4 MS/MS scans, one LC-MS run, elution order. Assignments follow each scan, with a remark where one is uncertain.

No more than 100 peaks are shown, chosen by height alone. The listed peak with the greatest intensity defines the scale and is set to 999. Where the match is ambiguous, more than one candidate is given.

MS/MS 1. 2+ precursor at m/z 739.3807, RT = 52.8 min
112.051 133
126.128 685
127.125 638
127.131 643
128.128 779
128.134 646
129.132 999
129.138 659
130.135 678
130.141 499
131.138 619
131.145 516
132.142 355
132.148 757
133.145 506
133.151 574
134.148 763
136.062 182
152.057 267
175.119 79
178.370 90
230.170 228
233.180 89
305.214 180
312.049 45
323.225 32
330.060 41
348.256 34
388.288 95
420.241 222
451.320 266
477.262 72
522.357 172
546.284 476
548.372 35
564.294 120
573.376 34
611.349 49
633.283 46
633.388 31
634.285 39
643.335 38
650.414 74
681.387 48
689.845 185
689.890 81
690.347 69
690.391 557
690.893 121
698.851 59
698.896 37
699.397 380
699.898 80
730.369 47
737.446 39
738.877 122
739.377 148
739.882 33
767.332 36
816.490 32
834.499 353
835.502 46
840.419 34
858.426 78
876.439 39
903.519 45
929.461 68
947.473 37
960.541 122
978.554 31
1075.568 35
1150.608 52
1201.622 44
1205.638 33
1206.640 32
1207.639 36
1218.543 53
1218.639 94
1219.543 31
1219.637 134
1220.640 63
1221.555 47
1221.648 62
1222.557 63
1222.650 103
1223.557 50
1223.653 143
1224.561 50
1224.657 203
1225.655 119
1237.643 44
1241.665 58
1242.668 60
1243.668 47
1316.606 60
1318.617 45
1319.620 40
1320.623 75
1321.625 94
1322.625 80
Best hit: (tmtpro)-DGS(ph)PSQAK(tmtpro)
P(correct): 0.98
Ion assignments: reporter 126.13, reporter 127.13, reporter 127.13, reporter 128.13, reporter 128.13, reporter 129.13, reporter 129.14, reporter 130.14, reporter 130.14, reporter 131.14, reporter 131.15, reporter 132.14, reporter 132.15, reporter 133.15, reporter 133.15, reporter 134.15, cleaved tag 305.21, b1 420.24, y1 451.32, b2 477.26, y2 522.36, b3-H3PO4 546.28, y3-NH3 633.39, b4-H3PO4 643.34, y3 650.41, p-H3PO4++ 690.39, p-H3PO4++ M+1 690.89, p-H2O++ 730.37, y4 737.45, p++ 739.38, p++ M+1 739.88, y5-H2O 816.49, y5 834.50, y5 M+1 835.50, b6-H3PO4 858.43, y6-H3PO4 903.52, b7-H3PO4 929.46, y7-H3PO4 960.54

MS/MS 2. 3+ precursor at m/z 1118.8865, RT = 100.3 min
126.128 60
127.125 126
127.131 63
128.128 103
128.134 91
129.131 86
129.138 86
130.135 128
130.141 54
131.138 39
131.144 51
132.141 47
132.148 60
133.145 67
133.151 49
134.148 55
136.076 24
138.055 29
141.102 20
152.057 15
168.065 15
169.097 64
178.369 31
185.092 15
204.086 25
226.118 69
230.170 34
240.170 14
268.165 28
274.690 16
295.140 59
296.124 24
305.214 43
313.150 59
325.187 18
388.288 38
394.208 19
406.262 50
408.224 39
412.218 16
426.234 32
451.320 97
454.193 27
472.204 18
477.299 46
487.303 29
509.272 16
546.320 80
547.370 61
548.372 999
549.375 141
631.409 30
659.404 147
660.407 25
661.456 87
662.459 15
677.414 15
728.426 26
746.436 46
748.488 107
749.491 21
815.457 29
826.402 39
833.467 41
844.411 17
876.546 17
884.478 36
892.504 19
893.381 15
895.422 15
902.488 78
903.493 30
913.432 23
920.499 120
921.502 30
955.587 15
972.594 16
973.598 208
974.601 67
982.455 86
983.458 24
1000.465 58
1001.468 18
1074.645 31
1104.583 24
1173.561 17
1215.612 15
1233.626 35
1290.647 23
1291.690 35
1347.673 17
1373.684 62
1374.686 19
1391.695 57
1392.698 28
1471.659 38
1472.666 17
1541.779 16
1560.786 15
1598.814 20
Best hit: (tmtpro)-TAS(ph)ISSSPSEGTPAVGSYGC(cam)TPQSLPK(tmtpro)
P(correct): 0.80
Also possible: (tmtpro)-TASIS(ph)SSPSEGTPAVGSYGC(cam)TPQSLPK(tmtpro) (prob. 0.20)
Ion assignments, taking the likeliest candidate: reporter 126.13, reporter 127.13, reporter 127.13, reporter 128.13, reporter 128.13, reporter 129.13, reporter 129.14, reporter 130.14, reporter 130.14, reporter 131.14, reporter 131.14, reporter 132.14, reporter 132.15, reporter 133.15, reporter 133.15, reporter 134.15, imm Y 136.08, internal PA-CO 141.10, internal PA 169.10, internal SP 185.09, internal PQ 226.12, internal PAV 268.17, y2++ 274.69, internal PQS-H2O 295.14, cleaved tag 305.21, internal PQS 313.15, internal PAVG 325.19, b1 406.26, internal PAVGS 412.22, internal PQSL 426.23, y1 451.32, internal PSEGT 472.20, b2 477.30, y6++ 487.30, b3-H3PO4 546.32, y2 548.37, y2 M+1 549.38, b4-H3PO4 659.40, b4-H3PO4 M+1 660.41, y3 661.46, y3 M+1 662.46, b5-H3PO4 746.44, y4 748.49, y4 M+1 749.49, b5-H2O 826.40, b6-H3PO4 833.47, b5 844.41, y5 876.55, b6-H2O 913.43, b7-H3PO4 920.50, b7-H3PO4 M+1 921.50, y6-H2O 955.59, y6 973.60, y6 M+1 974.60, b7-H2O 1000.47, b7-H2O M+1 1001.47, y7 1074.65, b9-H3PO4 1104.58, b10-H3PO4 1233.63, b11-H3PO4 1290.65, y9 1291.69, y24-NH3++ 1347.67, b12-H3PO4 1391.70, b12-H3PO4 M+1 1392.70, b12-H2O 1471.66, b12-H2O M+1 1472.67, y11 1541.78, y12 1598.81

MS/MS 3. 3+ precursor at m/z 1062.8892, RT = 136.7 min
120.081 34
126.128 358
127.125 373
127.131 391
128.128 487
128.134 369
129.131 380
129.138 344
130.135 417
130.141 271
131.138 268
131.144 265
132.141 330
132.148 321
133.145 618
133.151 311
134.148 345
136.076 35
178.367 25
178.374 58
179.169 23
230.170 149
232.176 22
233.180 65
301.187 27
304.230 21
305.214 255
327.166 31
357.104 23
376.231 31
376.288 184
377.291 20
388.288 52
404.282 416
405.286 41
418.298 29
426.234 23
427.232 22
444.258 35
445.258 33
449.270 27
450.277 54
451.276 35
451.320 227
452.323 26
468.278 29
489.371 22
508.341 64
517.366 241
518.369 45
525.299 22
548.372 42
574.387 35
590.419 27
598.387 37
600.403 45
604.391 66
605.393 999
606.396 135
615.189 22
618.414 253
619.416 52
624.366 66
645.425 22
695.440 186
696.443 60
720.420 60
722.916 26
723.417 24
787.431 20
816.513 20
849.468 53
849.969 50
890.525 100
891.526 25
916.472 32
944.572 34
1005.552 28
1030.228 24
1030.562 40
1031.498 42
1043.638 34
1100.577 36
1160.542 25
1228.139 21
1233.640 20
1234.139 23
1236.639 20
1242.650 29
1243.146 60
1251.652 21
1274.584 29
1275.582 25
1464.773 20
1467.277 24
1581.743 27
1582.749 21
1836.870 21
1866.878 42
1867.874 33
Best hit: (tmtpro)-VLTPTQVMNRPSS(ph)ISWDGLDPGK(tmtpro)
P(correct): 0.60
Also possible: (tmtpro)-VLTPTQVMNRPS(ph)SISWDGLDPGK(tmtpro) (prob. 0.40)
Ion assignments, taking the likeliest candidate: reporter 126.13, reporter 127.13, reporter 127.13, reporter 128.13, reporter 128.13, reporter 129.13, reporter 129.14, reporter 130.14, reporter 130.14, reporter 131.14, reporter 131.14, reporter 132.14, reporter 132.15, reporter 133.15, reporter 133.15, reporter 134.15, cleaved tag 305.21, internal PTQ 327.17, a1 376.29, a1 M+1 377.29, b1 404.28, b1 M+1 405.29, internal PTQV 426.23, y1 451.32, y1 M+1 452.32, a2 489.37, y2 508.34, b2 517.37, b2 M+1 518.37, a3 590.42, b3-H2O 600.40, y3 605.39, y3 M+1 606.40, b3 618.41, b3 M+1 619.42, y4 720.42, b10++ 722.92, b10++ M+1 723.42, b5 816.51, b13-H3PO4++ 849.47, b13-H3PO4++ M+1 849.97, y6 890.53, y6 M+1 891.53, b6 944.57, y7 1005.55, p-H3PO4+++ 1030.23, p-H3PO4+++ M+1 1030.56, b7 1043.64, b20-H3PO4++ 1242.65, b20-H3PO4++ M+1 1243.15

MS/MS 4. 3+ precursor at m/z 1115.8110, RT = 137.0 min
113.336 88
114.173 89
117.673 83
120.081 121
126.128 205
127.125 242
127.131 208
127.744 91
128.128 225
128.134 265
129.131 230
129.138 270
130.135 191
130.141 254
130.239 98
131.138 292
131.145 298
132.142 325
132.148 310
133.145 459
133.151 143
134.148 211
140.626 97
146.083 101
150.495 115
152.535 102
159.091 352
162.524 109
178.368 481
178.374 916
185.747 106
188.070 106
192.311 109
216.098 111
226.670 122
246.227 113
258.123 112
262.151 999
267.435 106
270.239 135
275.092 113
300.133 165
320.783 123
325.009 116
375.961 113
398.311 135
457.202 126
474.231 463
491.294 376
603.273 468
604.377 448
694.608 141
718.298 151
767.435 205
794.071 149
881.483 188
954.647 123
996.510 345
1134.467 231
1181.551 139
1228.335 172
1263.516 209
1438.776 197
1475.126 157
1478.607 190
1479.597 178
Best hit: (tmtpro)-WIYNDSDGGTAWVSQES(ph)FEADEPDSR
P(correct): 0.90
Ion assignments: imm F 120.08, reporter 126.13, reporter 127.13, reporter 127.13, reporter 128.13, reporter 128.13, reporter 129.13, reporter 129.14, reporter 130.14, reporter 130.14, reporter 131.14, reporter 131.15, reporter 132.14, reporter 132.15, reporter 133.15, reporter 133.15, reporter 134.15, imm W 159.09, internal SQ 216.10, internal AW 258.12, y2 262.15, y4-NH3 457.20, y4 474.23, b1 491.29, y5 603.27, b2 604.38, y6 718.30, b3 767.44, b4 881.48, b5 996.51, y10-H3PO4 1134.47, b7-NH3 1181.55, y11-H3PO4 1263.52, y13-H3PO4 1478.61

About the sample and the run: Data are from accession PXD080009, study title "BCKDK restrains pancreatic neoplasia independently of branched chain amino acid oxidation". The sample originates from Mus musculus. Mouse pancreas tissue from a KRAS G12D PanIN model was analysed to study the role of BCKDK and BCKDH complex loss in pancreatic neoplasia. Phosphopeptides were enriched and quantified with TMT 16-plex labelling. Sample conditions: material: pancreas tissue; extract: phosphopeptide enrichment (Fe-NTA). Digestion: trypsin. Tandem mass spectra were obtained on Orbitrap Fusion Lumos by means of HCD fragmentation.